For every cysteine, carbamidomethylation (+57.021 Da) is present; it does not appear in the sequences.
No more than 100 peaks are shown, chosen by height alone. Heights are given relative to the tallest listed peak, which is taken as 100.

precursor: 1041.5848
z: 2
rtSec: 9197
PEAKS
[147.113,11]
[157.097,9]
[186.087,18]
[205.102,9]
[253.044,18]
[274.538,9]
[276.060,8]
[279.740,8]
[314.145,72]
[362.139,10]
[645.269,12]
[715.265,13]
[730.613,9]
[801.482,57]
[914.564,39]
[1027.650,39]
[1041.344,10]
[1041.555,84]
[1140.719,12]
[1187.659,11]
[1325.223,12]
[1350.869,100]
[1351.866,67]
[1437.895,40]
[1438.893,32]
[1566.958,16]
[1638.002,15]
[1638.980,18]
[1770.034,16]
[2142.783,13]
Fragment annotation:
147.11 → y(1)+
801.48 → y(9)+
914.56 → y(10)+
1027.65 → y(11)+
1350.87 → y(14)+
1437.90 → y(15)+
1566.96 → y(16)+
186.09 → b(2)+
314.15 → b(3)+
645.27 → b(6)+
715.27 → b(7)-NH3+
1351.87 → y(14)+ iso1
1438.89 → y(15)+ iso1
Suggested sequence: NAQMAESPLLLIGGAAATLLK
ID confidence: 0.99
Alternatives: none
Calculated mass: 2081.1555 Da
Error: -0.2 ppm
Explained intensity: 66%
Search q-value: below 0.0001
Taxon: Nematostella vectensis
Measured neutral mass: 2081.155 Da
Order taken from the database: N1-A2, M4-A5, P8-L10, G13-L20

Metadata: Source organism: Nematostella vectensis. The proteins underwent trypsin digestion. Note that the data were acquired on Q Exactive with HCD fragmentation.